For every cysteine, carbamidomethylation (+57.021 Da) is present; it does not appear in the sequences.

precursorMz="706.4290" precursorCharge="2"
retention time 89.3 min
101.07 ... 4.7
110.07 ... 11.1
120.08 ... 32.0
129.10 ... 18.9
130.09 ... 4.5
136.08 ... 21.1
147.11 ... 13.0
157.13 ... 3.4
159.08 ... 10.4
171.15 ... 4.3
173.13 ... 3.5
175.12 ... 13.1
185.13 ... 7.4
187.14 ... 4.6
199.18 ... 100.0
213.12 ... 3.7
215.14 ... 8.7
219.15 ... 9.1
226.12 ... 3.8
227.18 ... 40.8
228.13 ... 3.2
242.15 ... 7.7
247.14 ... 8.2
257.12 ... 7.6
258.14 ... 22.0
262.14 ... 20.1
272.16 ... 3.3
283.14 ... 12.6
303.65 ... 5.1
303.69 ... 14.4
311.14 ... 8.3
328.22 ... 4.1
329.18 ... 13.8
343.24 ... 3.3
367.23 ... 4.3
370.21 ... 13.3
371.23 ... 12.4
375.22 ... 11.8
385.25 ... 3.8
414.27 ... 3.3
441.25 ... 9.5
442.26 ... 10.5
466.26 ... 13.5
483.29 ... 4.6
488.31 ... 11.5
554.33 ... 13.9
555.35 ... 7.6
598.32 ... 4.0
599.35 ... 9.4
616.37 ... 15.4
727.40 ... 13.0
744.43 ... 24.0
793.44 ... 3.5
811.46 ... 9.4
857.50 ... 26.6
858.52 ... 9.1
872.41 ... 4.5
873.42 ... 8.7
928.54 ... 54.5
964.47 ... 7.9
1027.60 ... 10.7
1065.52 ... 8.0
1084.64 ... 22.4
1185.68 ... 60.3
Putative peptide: LITGVAIQQLIDK, probability 99%
PTMs: none; Monoisotopic mass: 1410.8446 Da; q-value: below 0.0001; Protein: Serine hydrolase (IGS65_003695, A0AAX1K4A0); Taxon: Streptococcus mutans; Observed mass: 1410.843 Da
Labelled peaks: 101.07: imm(Q), 129.10: y1-H2O, 130.09: y1-NH3, 147.11: y1, 157.13: internal-AI-CO, 159.08: internal-TG, 185.13: internal-AI, 187.14: internal-IT-CO, 199.18: a2, 215.14: internal-IT, 227.18: b2, 228.13: internal-GVA, 242.15: internal-IQ, 257.12: internal-QQ, 258.14: internal-TGV, 262.14: y2, 272.16: internal-ITG, 328.22: b3, 329.18: internal-TGVA, 367.23: b4-H2O, 370.21: internal-IQQ, 371.23: internal-ITGV, 375.22: y3, 385.25: b4, 441.25: internal-AIQQ, 483.29: internal-IQQL, 488.31: y4, 555.35: b6, 599.35: y5-NH3, 616.37: y5, 727.40: y6-NH3, 744.43: y6, 857.50: y7, 928.54: y8, 1027.60: y9, 1084.64: y10, 1185.68: y11

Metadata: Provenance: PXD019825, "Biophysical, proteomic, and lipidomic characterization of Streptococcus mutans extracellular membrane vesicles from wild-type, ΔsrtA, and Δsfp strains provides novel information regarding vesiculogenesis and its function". Sampled organism(s): Streptococcus mutans serotype C. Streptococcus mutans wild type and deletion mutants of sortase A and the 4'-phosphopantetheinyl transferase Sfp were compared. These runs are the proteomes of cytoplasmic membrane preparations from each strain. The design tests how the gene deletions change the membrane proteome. Bligh and Dyer protein extraction, trypsin/Lys-C digestion, nanoLC on C18 with a 260 min gradient, Q Exactive HF Orbitrap, label-free, data-dependent acquisition. Conditions of this sample: material: cytoplasmic membrane; medium: Terleckyj defined medium; genotype: wild type. Cleavage enzyme: trypsin. The data come from Q Exactive HF.